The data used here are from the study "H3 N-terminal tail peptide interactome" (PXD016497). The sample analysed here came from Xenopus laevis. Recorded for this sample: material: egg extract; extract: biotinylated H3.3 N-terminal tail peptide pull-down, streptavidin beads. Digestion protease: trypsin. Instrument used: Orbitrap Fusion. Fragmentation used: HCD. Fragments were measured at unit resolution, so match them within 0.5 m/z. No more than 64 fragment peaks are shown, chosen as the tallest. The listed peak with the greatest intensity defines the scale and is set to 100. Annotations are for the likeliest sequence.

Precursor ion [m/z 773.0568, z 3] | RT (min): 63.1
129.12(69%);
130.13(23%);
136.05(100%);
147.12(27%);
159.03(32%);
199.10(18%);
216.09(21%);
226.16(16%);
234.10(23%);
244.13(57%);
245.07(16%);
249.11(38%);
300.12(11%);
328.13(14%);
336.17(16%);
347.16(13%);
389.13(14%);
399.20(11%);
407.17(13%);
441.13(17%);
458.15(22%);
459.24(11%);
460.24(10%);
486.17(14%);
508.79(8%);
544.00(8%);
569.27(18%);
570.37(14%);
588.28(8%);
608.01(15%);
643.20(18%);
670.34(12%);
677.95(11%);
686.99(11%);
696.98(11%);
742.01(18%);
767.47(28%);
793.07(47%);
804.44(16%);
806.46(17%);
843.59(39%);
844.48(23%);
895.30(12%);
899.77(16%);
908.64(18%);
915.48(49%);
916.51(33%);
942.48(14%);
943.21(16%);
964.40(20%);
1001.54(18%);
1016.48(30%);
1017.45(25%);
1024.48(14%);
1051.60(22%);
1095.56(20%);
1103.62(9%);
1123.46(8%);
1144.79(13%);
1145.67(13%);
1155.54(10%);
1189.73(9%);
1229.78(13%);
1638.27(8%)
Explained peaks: 129.12 y1-18, 147.12 y1, 159.03 immonium W, 199.10 b2-17, 216.09 b2, 234.10 y2, 300.12 b3-17, 347.16 y3, 458.15 y8^2 or y12^3, 460.24 y4, 486.17 b4-17, 508.79 y9^2, 588.28 y5, 677.95 y12-18^2, 686.99 y12^2, 793.07 y14^2, 843.59 y15^2, 915.48 y8, 916.51 y8 isotope, 1016.48 y9, 1051.60 y18^2
Candidate: QSTWETPDDLKTPTEQLLSK 99%
Theoretical neutral mass: 2316.1485 Da
Precursor mass error: +0.0 ppm
Bonds covered: 11 of 19